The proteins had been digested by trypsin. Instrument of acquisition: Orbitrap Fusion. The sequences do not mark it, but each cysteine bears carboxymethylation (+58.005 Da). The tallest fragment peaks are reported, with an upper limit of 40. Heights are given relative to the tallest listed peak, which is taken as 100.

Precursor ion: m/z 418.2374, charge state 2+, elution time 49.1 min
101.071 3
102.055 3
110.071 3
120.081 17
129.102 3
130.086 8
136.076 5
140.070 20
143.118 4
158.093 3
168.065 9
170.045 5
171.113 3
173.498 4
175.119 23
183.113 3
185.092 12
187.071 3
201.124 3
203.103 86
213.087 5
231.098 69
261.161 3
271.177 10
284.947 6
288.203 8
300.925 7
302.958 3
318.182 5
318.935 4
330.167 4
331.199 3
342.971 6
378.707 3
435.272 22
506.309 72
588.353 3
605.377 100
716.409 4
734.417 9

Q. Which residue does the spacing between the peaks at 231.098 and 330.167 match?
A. The step is 99.069; valine (V) has residue mass 99.068 and matches it.

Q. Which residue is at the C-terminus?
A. Arginine (R)

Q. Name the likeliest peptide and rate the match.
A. TEVAFLR (confidence 99%)

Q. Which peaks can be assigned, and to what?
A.
| m/z | ion |
|---|---|
| 102.06 | Imm-E |
| 120.08 | Imm-F |
| 143.12 | int(VA-CO) |
| 158.09 | y1-NH3 |
| 171.11 | int(VA) |
| 175.12 | y1 |
| 203.10 | a2 |
| 213.09 | b2-H2O |
| 231.10 | b2 |
| 261.16 | int(FL) |
| 271.18 | y2-NH3 |
| 288.20 | y2 |
| 318.18 | int(VAF) |
| 330.17 | b3 |
| 435.27 | y3 |
| 506.31 | y4 |
| 588.35 | y5-NH3 |
| 605.38 | y5 |
| 716.41 | y6-H2O |
| 734.42 | y6 |

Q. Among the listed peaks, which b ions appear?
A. b2 and b3.